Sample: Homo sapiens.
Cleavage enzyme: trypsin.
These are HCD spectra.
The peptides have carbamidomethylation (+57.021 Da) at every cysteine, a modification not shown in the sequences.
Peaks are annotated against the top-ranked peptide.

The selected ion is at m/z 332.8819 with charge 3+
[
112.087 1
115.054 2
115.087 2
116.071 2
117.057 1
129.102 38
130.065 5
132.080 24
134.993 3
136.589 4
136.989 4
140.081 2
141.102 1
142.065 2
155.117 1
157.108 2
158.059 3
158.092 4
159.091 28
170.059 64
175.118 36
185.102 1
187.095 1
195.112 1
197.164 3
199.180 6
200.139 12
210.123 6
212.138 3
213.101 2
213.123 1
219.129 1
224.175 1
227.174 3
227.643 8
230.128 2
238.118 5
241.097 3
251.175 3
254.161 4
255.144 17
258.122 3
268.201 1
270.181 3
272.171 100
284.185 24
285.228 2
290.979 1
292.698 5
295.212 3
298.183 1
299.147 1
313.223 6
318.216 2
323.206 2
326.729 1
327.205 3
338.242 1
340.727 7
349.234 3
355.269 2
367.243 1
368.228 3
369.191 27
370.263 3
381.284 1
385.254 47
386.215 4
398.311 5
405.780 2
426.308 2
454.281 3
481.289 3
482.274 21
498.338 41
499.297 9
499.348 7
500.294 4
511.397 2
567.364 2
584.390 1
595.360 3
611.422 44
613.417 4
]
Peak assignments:
* 175.118 = y1 +R
* 272.171 = y2 +P
* 136.589 = y2++
* 385.254 = y3 +L
* 498.338 = y4 +I
* 611.422 = y5 +I
* 370.263 = y6++ +K
* 405.780 = y7++ +A
* 258.122 = b2 +WA
* 386.215 = b3 +K
* 499.297 = b4 +I
* 157.108 = y1-H2O
* 158.092 = y1-NH3
* 254.161 = y2-H2O
* 255.144 = y2-NH3
* 367.243 = y3-H2O
* 368.228 = y3-NH3
* 369.191 = b3-NH3
* 481.289 = b4-H2O
* 482.274 = b4-NH3
* 595.360 = b5-NH3
* 298.183 = b5-NH3++
* 230.128 = a2
* 327.205 = prec-NH3+++
* 199.180 = II-CO internal
* 200.139 = AK internal
* 227.174 = II internal
* 313.223 = AKI internal
* 355.269 = KII internal
* 426.308 = AKII internal
* 112.087 = R-NH3 immonium
* 159.091 = W immonium
Possible sequences: {"WAKIILPR": "very high, 99%"}
Calculated mass: 995.6280 Da; Mass error: -4.2 ppm; Protein: Isoamyl acetate-hydrolyzing esterase 1 homolog (IAH1, Q2TAA2); Protein positions: 61-68; Residues the ladder does not order: none